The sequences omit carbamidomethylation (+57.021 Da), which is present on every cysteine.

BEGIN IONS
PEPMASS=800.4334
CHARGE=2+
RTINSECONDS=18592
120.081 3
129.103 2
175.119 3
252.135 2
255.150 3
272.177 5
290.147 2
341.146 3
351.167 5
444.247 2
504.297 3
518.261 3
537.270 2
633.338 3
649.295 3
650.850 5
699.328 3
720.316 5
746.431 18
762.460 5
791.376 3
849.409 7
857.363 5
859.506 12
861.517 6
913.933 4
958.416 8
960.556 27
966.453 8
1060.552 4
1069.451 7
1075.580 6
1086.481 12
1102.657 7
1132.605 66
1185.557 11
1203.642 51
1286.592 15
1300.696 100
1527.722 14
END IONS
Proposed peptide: WLPAGDTLLEMVVR, near certain
Mods: none | Formula: C73H118N18O20S | Mass error: +2.0 ppm | Share of listed intensity explained: 66% | Bond coverage: 10 of 13 | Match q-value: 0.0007 | Protein's organism: Toxoplasma gondii | Cleavage: one end was not made by the enzyme | Order not shown by the fragments: W1-L2, M11-V13
Fragment annotation: 175.12: y1+; 272.18: a2+; 341.15: internal PAGD; 504.30: y4+; 633.34: y5+; 650.85: y12++; 746.43: y6+; 859.51: y7+; 960.56: y8+; 1075.58: y9+; 1132.61: y10+; 1203.64: y11+; 1300.70: y12+

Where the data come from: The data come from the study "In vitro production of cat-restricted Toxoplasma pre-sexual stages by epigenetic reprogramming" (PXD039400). Species listed for the study: Homo sapiens and Toxoplasma gondii RH. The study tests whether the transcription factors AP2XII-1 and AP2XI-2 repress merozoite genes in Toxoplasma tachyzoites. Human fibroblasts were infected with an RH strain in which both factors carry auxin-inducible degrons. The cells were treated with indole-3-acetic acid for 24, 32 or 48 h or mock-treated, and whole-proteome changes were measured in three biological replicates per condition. Sample conditions: strain: RH AP2XII-1 mAID / AP2XI-2 mAID; material: infected human foreskin fibroblast cells; genotype: AP2XII-1 and AP2XI-2 conditional double knockdown (auxin-inducible degron); treatment: indole-3-acetic acid (AP2 depletion); time: 48 h; medium: DMEM with 10% fetal bovine serum. The protein sample was treated with trypsin for digestion. Spectrometer: Q Exactive HF.